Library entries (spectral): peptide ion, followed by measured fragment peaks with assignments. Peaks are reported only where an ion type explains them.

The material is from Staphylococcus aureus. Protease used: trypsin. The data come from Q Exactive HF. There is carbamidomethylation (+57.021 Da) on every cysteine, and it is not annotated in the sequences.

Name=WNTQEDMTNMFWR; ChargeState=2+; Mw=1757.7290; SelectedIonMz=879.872
     Ion m/z            I          Ion
--------------------------------------
     158.092          142       y1-NH3
     159.092          999   immonium W
     175.119          697           y1
     284.103          450       b2-NH3
     301.130          220           b2
     361.201          182           y2
     508.267          154           y3
     753.350          182           y5
     854.395          393           y6
     985.438          431           y7
    1100.462          492           y8
    1229.507          396           y9
    1340.532          190      y10-NH3
    1357.566          141          y10
    1458.609          238          y11
Match confidence: 0.99

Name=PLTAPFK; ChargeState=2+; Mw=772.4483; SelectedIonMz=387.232
     Ion m/z            I          Ion
--------------------------------------
      70.066          999   immonium P
      74.061           11   immonium T
      84.081          144 immonium K-NH3
      86.097          561 immonium L/I
     120.081           79   immonium F
     129.103          150       y1-H2O
     130.087          124       y1-NH3
     141.103           21 AP-CO internal
     145.097           15 TA-CO internal
     147.113          183           y1
     169.097           35  AP internal
     173.092           17  TA internal
     183.149          326           a2
     187.144           31 LT-CO internal
     197.129           38 LT-H2O internal
     211.144           65           b2
     215.139           32  LT internal
     217.134          159 PF-CO internal
     245.129          113  PF internal
     270.145           16 TAP internal
     276.171           22       y2-H2O
     294.181          144           y2
     312.192           29           b3
     365.219           34       b4-H2O
     373.223           23       y3-H2O
     383.230           34           b4
     391.234          276           y3
     462.271           48           y4
     563.320           28           y5
     676.408           10           y6
Match confidence: 0.99

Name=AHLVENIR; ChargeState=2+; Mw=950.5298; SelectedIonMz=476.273
     Ion m/z            I          Ion
--------------------------------------
      72.082          139   immonium V
      84.045          133 immonium E-H2O
      86.097          968 immonium L/I
     110.072          649   immonium H
     158.093          110       y1-NH3
     175.119          485           y1
     181.109          368           a2
     209.104          999           b2
     322.188          213           b3
     402.246           99           y3
     531.288          126           y4
     630.358          423           y5
     743.442          508           y6
Match confidence: 0.99

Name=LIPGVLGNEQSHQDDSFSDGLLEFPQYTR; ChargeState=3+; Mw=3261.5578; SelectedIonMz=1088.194
     Ion m/z            I          Ion
--------------------------------------
     226.119           68  PQ internal
     227.175           83           b2
     243.134           42  LE internal
     254.150          553 PGV internal
     276.167           69           y2
     367.234          166 IPGV internal
     439.228           82           y3
     480.318           42           b5
     567.289           58           y4
     647.315          112       y5-NH3
     664.341          999           y5
     794.386           59       y6-NH3
     811.410          850           y6
     922.445           70       y7-H2O
     940.453          750           y7
    1053.537          759           y8
    1166.624          127           y9
    1223.643          652          y10
    1335.588           66        y23²⁺
    1338.670          205          y11
    1392.136           48        y24²⁺
    1425.701          340          y12
    1510.198           43    y27-NH3²⁺
    1518.707           80        y27²⁺
    1572.775           98          y13
    1659.805          156          y14
    1774.832           90          y15
    1889.857          103          y16
    2000.898           56      y17-NH3
    2017.913           54          y17
Match confidence: 0.99

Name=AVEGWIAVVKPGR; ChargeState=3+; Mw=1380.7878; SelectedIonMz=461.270
     Ion m/z            I          Ion
--------------------------------------
     102.055          108   immonium E
     143.118          999           a2
     158.093           81       y1-NH3
     159.092          788   immonium W
     171.113          233           b2
     175.119          399           y1
     312.166          110       y3-NH3
     329.193          317           y3
     355.140           96 EGW-H2O internal
     357.192           67 GWI internal
     363.734           99         y7²⁺
     373.151          128 EGW internal
     457.288          194           y4
     556.357          421           y5
     655.426          311           y6
     726.462          643           y7
     839.546          202           y8
Match confidence: 0.99